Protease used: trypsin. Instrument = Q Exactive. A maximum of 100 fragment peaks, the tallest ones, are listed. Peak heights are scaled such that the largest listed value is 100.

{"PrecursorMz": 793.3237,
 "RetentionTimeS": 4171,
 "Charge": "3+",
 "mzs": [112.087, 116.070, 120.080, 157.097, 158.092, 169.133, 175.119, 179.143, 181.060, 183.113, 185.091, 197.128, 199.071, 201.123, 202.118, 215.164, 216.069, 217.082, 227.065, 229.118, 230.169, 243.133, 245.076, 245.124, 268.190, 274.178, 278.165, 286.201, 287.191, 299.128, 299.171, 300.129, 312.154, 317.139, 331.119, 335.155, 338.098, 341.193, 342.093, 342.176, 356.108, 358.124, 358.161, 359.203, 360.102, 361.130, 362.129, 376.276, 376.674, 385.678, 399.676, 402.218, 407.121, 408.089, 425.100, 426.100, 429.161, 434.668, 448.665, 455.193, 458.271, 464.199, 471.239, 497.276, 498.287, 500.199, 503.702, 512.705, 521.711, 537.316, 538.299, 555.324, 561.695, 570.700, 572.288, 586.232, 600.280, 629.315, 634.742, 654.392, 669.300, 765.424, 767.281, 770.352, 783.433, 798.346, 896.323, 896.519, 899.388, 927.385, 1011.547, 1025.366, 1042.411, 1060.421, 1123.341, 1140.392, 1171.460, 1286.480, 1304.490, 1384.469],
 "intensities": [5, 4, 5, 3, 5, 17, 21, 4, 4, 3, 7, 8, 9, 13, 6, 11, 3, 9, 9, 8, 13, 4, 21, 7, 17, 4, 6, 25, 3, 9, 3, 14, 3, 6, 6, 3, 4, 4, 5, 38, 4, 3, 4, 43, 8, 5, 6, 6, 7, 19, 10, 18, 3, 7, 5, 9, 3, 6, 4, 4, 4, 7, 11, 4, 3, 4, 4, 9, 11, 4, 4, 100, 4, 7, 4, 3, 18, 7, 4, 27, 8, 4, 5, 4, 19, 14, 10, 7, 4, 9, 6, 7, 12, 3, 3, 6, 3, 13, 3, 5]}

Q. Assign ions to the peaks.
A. 112.087 -> imm(R-NH3); 157.097 -> internal PS-CO; 158.092 -> y1-NH3; 169.133 -> internal VP-CO; 175.119 -> y1; 185.091 -> internal PS; 197.128 -> internal VP; 201.123 -> internal DL-CO; 217.082 -> internal ED-CO; 227.065 -> internal ED-H2O; 229.118 -> internal DL; 230.169 -> whole tag; 243.133 -> internal LE; 245.076 -> internal ED; 245.124 -> y2-NH3; 278.165 -> y5(2+); 287.191 -> b1; 341.193 -> y3-H2O; 342.093 -> internal DED-H2O; 342.176 -> y3-NH3; 358.161 -> internal EDL; 359.203 -> y3; 360.102 -> internal DED; 402.218 -> b2; 458.271 -> y4; 471.239 -> b3-H3PO4; 497.276 -> y9-H2O(2+); 537.316 -> y5-H2O; 538.299 -> y5-NH3; 555.324 -> y5; 600.280 -> b4-H3PO4; 654.392 -> y6; 765.424 -> y7-H2O; 767.281 -> b5-H3PO4; 783.433 -> y7; 896.323 -> b6-H3PO4; 896.519 -> y8; 1011.547 -> y9; 1025.366 -> b7-H3PO4; 1123.341 -> b7; 1140.392 -> b8-H3PO4; 1384.469 -> b10-H3PO4

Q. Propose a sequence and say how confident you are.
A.
- [TMT6plex]-GDS[Phospho]ES[Phospho]EEDEDLEVPVPSR - 99%